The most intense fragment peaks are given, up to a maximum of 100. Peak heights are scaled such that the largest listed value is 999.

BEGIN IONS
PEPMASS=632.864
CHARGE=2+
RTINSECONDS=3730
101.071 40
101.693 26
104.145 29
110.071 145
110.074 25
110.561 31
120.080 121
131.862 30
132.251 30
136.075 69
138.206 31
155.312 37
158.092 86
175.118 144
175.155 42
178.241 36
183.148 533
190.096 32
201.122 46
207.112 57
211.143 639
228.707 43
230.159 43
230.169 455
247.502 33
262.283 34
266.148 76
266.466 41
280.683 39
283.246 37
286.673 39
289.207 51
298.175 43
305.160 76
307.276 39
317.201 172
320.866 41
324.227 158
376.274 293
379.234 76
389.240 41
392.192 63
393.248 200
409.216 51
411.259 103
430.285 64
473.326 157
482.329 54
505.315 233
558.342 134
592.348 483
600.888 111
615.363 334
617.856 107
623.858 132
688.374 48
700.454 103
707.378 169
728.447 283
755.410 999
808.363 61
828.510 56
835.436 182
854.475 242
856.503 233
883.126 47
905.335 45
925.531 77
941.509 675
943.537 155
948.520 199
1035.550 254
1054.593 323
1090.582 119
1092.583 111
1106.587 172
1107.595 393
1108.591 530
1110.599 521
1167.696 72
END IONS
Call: [+229.1629]-SLQGIQSFR (very high)
Modified residues: a TMT 6/10/11-plex tag on the N-terminus; Formula: C53[13C]4H94N15[15N]O16; Theoretical neutral mass: 1263.7138 Da; Explained intensity: 27%; Source protein: VWFA domain-containing protein (COL6A2, A0ABI8AFK9); Protein positions: 125-133; Taxon: Felis catus; Observed mass: 1263.713 Da; Residues whose order the peaks leave open: none
Peak labels: y1 175.118, y3 409.216, y6 707.378, y7 835.436, y8 948.520, b1 317.201, b2 430.285, b3 558.342, b4 615.363, b5 728.447, b6 856.503, b7 943.537, y1-NH3 158.092, y2-NH3 305.160, y3-NH3 392.192, b7-H2O 925.531, a1 289.207, a5 700.454, a6 828.510, p-H2O²⁺ 623.858, immonium Q 101.071, immonium F 120.080, intact tag 230.169

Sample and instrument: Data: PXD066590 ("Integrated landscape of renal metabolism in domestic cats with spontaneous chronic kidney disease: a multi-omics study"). organism=Felis catus. Conditions of this sample: material: kidney medulla. Proteolysis was carried out with trypsin. Spectra were acquired on Orbitrap Fusion Lumos.